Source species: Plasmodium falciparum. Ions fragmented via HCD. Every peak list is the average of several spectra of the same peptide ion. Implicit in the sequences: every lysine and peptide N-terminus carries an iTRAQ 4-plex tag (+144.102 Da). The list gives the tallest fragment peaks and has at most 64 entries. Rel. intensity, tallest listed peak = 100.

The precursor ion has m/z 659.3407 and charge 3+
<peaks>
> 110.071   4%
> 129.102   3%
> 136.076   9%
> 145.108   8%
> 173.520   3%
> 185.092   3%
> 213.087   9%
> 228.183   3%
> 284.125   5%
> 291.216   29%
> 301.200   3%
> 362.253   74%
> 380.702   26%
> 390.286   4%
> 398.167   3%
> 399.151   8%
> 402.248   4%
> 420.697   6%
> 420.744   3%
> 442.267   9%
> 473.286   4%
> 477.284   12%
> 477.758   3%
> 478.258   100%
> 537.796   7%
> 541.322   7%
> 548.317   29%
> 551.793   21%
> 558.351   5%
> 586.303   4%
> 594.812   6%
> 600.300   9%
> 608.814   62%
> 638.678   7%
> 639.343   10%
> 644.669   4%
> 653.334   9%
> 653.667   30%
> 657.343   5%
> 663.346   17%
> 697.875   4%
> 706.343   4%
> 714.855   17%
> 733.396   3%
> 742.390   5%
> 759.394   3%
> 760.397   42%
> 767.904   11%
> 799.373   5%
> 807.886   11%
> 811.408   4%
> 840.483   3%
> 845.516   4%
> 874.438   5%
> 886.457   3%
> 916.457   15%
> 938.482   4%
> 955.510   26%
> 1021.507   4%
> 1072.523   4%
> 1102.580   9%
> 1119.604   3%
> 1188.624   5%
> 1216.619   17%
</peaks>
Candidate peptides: {"GTVRPANDFNPDADAK": "confident"}
Formula: C79[13C]6H134N24[15N]2O28; Theoretical neutral mass: 1975.0003 Da; Explained intensity: 82%; Backbone bonds with an ion: 11 of 15; Residues whose order the peaks leave open: G1-V3, P5-N7
Fragment annotation: 145.108 = tag ion, 185.092 = PD-CO internal, 213.087 = PD internal, 284.125 = PDA internal, 291.216 = y1+, 362.253 = y2+, 380.702 = y6++, 398.167 = PAND internal, 399.151 = PDAD internal, 402.248 = b3+, 420.744 = b7++, 477.284 = y3+, 478.258 = b8++, 541.322 = b4-NH3+, 548.317 = y4+, 551.793 = b9++, 558.351 = b4+, 600.300 = b10-NH3++, 608.814 = b10++, 653.334 = parent-H2O+++, 653.667 = parent-NH3+++, 657.343 = b11++, 663.346 = y5+, 706.343 = b12-NH3++, 714.855 = b12++, 742.390 = y6-H2O+, 760.397 = y6+, 799.373 = b14-NH3++, 807.886 = b14++, 840.483 = b7+, 874.438 = y7+, 938.482 = b8-NH3+, 955.510 = b8+, 1021.507 = y8+, 1102.580 = b9+, 1188.624 = a10+, 1216.619 = b10+